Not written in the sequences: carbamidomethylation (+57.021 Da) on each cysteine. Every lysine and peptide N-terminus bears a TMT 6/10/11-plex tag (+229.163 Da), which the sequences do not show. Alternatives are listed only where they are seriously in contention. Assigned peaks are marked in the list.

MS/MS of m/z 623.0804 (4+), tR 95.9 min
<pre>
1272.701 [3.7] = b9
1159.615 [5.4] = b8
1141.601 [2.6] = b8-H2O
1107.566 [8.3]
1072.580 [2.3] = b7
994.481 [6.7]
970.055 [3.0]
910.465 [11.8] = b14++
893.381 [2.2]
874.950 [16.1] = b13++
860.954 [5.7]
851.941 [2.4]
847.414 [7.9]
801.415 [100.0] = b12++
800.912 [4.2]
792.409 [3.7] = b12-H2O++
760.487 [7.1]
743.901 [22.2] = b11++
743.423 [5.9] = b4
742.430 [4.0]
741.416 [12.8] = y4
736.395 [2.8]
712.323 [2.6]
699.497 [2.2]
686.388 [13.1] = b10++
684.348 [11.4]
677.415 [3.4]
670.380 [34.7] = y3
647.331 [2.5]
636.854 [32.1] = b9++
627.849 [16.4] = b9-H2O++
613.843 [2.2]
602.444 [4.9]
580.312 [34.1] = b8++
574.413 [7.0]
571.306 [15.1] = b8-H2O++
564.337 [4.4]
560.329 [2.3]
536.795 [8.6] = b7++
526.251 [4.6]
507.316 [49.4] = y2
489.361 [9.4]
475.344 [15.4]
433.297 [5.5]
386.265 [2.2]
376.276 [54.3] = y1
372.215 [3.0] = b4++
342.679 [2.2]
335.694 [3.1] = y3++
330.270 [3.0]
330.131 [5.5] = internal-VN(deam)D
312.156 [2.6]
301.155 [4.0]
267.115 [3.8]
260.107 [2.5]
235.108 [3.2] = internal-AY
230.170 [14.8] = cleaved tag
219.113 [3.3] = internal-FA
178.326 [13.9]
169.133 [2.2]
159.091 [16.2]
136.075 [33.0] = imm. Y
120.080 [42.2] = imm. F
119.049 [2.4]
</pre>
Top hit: RLEDLSESIVN(deam)DFAYMK 0.99
PTMs: deamidation on N11 | Chemical formula: C105[13C]8H179N23[15N]2O35S | Calculated monoisotopic mass: 2488.2925 Da | Error: -0.0 ppm | Intensity explained: 75% | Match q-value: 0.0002 | Neutral mass: 2488.292 Da | Residues the ladder does not order: R1-D4, L5-E7

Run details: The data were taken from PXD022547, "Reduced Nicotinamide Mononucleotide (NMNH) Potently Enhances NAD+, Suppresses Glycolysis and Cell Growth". The analysed material came from Homo sapiens. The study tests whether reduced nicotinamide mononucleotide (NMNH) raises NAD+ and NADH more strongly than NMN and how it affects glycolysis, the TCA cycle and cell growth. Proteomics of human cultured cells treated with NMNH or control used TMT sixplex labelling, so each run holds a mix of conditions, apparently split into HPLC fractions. The sample: material: cultured cells. Enzyme: trypsin. Acquisition details: instrument Orbitrap Fusion Lumos, fragmentation HCD.